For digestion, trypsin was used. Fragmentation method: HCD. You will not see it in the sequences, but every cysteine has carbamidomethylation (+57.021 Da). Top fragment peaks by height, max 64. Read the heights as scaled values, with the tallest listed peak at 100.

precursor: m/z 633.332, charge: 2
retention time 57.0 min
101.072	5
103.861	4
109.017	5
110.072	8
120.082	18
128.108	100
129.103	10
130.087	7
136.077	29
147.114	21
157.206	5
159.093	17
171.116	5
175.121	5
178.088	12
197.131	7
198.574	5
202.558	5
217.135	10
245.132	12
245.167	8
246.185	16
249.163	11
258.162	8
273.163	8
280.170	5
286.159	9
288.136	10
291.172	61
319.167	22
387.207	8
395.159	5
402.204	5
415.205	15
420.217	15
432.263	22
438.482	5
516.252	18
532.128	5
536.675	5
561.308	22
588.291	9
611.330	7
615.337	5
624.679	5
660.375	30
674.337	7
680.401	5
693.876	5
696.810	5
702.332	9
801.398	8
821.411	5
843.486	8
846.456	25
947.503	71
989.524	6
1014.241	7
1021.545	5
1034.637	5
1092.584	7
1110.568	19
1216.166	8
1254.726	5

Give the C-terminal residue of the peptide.
It is lysine (K).

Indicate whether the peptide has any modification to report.
Yes, the peptide has acetylation on the N-terminus.

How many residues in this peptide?
9 residues in total.

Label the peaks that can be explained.
128.108,a1
129.103,y1-H2O
130.087,y1-NH3
136.077,imm Y
147.114,y1
159.093,imm W
246.185,y2
258.162,int WV-CO
286.159,int WV
288.136,int TW
291.172,a2
319.167,b2
387.207,int TWV
402.204,b3-H2O
420.217,b3
432.263,y3
516.252,int TWVE
561.308,y4
588.291,b4-H2O
660.375,y5
846.456,y6
947.503,y7
1110.568,y8

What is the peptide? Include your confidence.
- (+42.01)-LYTWVEWVK, almost certain